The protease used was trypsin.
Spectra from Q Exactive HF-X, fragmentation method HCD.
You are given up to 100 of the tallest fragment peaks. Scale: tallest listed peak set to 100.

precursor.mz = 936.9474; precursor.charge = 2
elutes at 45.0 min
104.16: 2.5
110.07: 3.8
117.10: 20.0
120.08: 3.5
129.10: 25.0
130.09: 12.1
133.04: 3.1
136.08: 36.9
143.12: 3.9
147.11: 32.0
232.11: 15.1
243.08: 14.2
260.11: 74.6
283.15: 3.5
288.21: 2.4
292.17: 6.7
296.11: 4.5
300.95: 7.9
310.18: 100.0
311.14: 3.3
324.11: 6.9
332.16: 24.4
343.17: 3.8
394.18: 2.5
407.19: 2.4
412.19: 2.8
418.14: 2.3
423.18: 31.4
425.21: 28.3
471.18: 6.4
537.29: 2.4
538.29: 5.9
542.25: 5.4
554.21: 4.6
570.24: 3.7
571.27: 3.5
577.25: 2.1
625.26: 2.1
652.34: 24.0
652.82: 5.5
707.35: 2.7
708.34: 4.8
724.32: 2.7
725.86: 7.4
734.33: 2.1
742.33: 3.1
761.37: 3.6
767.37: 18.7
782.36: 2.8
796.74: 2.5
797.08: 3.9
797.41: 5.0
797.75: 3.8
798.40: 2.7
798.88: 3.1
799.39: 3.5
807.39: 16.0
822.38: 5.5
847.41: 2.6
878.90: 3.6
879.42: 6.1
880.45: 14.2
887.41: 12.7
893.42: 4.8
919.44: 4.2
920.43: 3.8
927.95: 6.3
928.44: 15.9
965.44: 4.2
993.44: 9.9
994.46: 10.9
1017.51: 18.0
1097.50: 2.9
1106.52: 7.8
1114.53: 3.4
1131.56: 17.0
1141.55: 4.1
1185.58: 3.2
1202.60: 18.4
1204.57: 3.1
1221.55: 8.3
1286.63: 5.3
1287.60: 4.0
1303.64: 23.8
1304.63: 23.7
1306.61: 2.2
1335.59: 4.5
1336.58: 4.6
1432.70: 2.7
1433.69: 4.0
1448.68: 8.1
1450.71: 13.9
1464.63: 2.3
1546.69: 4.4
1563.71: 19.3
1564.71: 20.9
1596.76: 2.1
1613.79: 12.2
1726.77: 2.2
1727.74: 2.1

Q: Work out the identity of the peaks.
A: [(147.11, "y1 +K"), (310.18, "y2 +Y"), (425.21, "y3 +D"), (538.29, "y4 +I"), (652.34, "y5 +N"), (767.37, "y6 +D"), (880.45, "y7 +I"), (1017.51, "y8 +H"), (1131.56, "y9 +N"), (1202.60, "y10 +A"), (1303.64, "y11 +T"), (1450.71, "y12 +F"), (725.86, "y12++"), (1613.79, "y13 +Y"), (807.39, "y13++"), (887.41, "y14++ +C[Carbamidomethyl]"), (260.11, "b2 +VC[Carbamidomethyl]"), (423.18, "b3 +Y"), (570.24, "b4 +F"), (742.33, "b6 +TA"), (993.44, "b8 +NH"), (1106.52, "b9 +I"), (1221.55, "b10 +D"), (1335.59, "b11 +N"), (1448.68, "b12 +I"), (1563.71, "b13 +D"), (782.36, "b13++"), (1726.77, "b14 +Y"), (129.10, "y1-H2O"), (130.09, "y1-NH3"), (292.17, "y2-H2O"), (407.19, "y3-H2O"), (1114.53, "y9-NH3"), (1185.58, "y10-NH3"), (1286.63, "y11-NH3"), (1432.70, "y12-H2O"), (1433.69, "y12-NH3"), (1596.76, "y13-NH3"), (798.88, "y13-NH3++"), (878.90, "y14-NH3++"), (724.32, "b6-H2O"), (1546.69, "b13-NH3"), (232.11, "a2"), (542.25, "a4"), (965.44, "a8"), (927.95, "parent-H2O++"), (928.44, "parent-NH3++"), (283.15, "internal-YF-CO"), (296.11, "internal-C[Carbamidomethyl]Y-CO"), (311.14, "internal-YF"), (324.11, "internal-C[Carbamidomethyl]Y"), (343.17, "internal-IDN"), (394.18, "internal-YFT-H2O"), (412.19, "internal-YFT"), (471.18, "internal-C[Carbamidomethyl]YF"), (110.07, "imm. H"), (120.08, "imm. F"), (133.04, "imm. C(cam)"), (136.08, "imm. Y"), (799.39, "y13-NH3++ isotope"), (1564.71, "b13 isotope")]

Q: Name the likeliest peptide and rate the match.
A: VC[Carbamidomethyl]YFTANHIDNIDYK (confidence 99%)

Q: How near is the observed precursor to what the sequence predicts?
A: m/z calculated: 936.9329. Resulting error: +15.5 ppm.